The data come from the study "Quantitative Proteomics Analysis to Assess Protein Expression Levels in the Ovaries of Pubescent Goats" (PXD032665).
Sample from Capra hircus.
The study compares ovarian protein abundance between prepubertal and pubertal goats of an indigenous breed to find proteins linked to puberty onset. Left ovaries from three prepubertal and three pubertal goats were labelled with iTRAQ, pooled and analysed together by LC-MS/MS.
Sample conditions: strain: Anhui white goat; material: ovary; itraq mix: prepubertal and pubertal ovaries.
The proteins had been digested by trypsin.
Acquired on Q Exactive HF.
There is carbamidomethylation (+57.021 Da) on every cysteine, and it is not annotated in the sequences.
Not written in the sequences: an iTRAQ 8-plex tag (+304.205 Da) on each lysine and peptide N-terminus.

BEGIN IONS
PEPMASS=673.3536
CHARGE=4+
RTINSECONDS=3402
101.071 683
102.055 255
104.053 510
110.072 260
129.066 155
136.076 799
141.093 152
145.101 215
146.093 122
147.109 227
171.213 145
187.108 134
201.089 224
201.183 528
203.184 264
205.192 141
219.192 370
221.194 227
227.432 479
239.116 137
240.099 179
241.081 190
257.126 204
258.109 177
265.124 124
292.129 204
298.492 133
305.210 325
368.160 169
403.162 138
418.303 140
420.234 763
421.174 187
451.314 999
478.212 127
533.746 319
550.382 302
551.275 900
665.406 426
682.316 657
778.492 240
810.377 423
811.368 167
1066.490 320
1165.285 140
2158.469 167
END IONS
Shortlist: {"DMMQQQLAEYQELLDVK": "very strong"}
Modified residues: only the fixed ones
Molecular formula: C103[13C]14H192N28[15N]2O37S2
Calculated mass: 2689.3916 Da
Error: -2.4 ppm
Backbone bonds with an ion: 9 of 16
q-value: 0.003
Neutral mass: 2689.385 Da
Order not fixed by the main ion series: L7-L13
Fragment matches: 101.071 [Imm-Q], 102.055 [Imm-E], 104.053 [Imm-M], 136.076 [Imm-Y], 292.129 [internal-YQ], 305.210 [intact tag], 420.234 [b1], 451.314 [y1], 550.382 [y2], 551.275 [b2], 665.406 [y3], 682.316 [b3], 778.492 [y4], 810.377 [b4], 1066.490 [b6]